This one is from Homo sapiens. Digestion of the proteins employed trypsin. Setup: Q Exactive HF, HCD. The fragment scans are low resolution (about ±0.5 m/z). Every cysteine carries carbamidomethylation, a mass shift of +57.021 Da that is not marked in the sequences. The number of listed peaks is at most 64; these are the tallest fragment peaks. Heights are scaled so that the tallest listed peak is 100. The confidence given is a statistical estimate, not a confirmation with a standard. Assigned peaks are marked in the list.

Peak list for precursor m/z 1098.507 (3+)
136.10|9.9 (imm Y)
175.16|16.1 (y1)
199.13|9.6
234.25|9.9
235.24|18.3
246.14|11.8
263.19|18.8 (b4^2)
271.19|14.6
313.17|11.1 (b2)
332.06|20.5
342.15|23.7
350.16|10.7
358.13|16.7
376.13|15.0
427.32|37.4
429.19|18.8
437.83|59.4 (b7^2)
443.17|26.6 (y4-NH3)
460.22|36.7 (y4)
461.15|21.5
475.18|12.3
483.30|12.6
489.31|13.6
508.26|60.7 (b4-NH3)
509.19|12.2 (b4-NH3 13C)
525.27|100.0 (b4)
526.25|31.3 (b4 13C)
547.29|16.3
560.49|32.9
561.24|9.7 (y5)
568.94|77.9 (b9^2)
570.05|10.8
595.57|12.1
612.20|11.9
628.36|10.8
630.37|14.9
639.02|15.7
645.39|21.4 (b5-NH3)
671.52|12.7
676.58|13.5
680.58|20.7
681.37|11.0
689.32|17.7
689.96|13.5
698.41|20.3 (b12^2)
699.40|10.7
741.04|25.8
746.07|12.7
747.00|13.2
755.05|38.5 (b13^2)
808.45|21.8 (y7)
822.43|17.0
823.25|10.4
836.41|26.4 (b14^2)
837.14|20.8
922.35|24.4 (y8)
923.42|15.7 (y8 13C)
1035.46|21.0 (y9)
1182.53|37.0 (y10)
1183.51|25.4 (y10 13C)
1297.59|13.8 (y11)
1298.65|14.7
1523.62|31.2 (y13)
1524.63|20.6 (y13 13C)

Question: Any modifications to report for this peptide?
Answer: No.

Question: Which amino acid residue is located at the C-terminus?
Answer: Arginine (R)

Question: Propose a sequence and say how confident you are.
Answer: RRPDHPDFDASTLYVPEDFLNSCTPGMR
Chance of being right: 99%

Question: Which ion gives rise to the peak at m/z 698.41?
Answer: m/z 698.41 is b12^2: the first 12 residues (RRPDHPDFDAST), charge 2+.